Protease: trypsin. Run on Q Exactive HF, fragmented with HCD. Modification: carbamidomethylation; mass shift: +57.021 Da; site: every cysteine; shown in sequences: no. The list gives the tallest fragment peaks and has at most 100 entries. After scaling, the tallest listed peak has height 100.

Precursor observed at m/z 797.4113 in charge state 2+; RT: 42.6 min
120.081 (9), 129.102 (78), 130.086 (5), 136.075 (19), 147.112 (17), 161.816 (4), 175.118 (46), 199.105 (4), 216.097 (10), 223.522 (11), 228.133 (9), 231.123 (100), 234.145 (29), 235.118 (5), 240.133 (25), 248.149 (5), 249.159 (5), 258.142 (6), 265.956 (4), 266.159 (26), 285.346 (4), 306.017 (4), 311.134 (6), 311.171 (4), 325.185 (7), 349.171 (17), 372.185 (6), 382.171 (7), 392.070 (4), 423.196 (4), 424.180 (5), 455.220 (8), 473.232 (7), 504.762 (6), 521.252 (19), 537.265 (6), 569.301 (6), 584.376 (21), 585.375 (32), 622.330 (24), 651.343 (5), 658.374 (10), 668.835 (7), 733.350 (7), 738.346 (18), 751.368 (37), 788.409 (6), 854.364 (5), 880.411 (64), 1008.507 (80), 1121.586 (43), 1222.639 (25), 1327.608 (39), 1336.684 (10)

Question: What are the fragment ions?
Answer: {"y8": 1008.507, "y7": 880.411, "y1": 175.118, "y9": 1121.586, "y6": 751.368, "b3-H2O": 240.133, "y10": 1222.639, "y5": 622.330, "Y immonium": 136.075, "y11": 1336.684, "internal NT": 216.097, "internal LN": 228.133, "b5-H2O": 455.220, "b5": 473.232, "y11++": 668.835, "y6-H2O": 733.350, "y8++": 504.762, "b3": 258.142, "b4": 372.185, "parent-H2O++": 788.409}

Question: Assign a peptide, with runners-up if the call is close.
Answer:
1. GSLNTLKEEGNLYR (prob. 99%)

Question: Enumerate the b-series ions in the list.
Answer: b3, b4 and b5.

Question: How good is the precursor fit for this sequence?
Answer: The expected m/z is 797.4152, making the error -4.9 ppm.

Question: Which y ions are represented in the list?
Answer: y1, y5, y6, y7, y8, y9, y10 and y11.

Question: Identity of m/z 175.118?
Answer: The annotation at m/z 175.118 is y1, which stands for the last residue (R), charge 1+.